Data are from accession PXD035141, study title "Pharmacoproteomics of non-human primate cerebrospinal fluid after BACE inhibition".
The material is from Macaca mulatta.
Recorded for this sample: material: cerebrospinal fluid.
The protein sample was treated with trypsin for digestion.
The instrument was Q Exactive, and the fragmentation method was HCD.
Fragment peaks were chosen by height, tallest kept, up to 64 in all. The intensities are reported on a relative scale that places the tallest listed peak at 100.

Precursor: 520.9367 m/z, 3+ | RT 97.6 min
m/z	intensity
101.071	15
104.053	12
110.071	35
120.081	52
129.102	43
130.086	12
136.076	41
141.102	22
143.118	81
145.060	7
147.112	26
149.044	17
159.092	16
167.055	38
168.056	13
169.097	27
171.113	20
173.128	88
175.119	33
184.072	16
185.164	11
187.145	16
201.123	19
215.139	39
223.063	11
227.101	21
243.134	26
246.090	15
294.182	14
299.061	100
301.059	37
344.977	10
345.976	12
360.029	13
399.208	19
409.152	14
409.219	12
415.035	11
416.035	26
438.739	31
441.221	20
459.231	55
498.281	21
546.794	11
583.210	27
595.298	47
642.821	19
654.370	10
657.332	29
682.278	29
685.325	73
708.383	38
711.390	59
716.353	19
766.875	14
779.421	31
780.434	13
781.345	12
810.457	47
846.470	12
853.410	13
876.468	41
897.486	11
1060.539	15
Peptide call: RASGSPEPAISWFR
Reliability: strong
Close rivals: none in contention
Formula: C70H105N21O20 | Monoisotopic mass: 1559.7845 Da | Mass error: +2.4 ppm | Bond coverage: 6 of 13 | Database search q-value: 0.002 | Measured neutral mass: 1559.788 Da | Specificity: one end was not made by the enzyme | Order not fixed by the main ion series: R1-S5, P6-E7, S11-F13
Peak assignments:
101.071	15	none
104.053	12	none
110.071	35	none
120.081	52	Imm-F
129.102	43	none
130.086	12	none
136.076	41	none
141.102	22	none
143.118	81	none
145.060	7	none
147.112	26	none
149.044	17	none
159.092	16	Imm-W
167.055	38	none
168.056	13	none
169.097	27	none
171.113	20	none
173.128	88	none
175.119	33	y1
184.072	16	none
185.164	11	none
187.145	16	none
201.123	19	none
215.139	39	none
223.063	11	none
227.101	21	none
243.134	26	none
246.090	15	none
294.182	14	none
299.061	100	none
301.059	37	none
344.977	10	none
345.976	12	none
360.029	13	none
399.208	19	none
409.152	14	none
409.219	12	none
415.035	11	none
416.035	26	none
438.739	31	y7 2+
441.221	20	b5-H2O
459.231	55	b5
498.281	21	none
546.794	11	none
583.210	27	none
595.298	47	y4
642.821	19	none
654.370	10	none
657.332	29	a7
682.278	29	none
685.325	73	b7
708.383	38	y5
711.390	59	none
716.353	19	none
766.875	14	none
779.421	31	y6
780.434	13	none
781.345	12	none
810.457	47	none
846.470	12	none
853.410	13	b9
876.468	41	y7
897.486	11	none
1060.539	15	none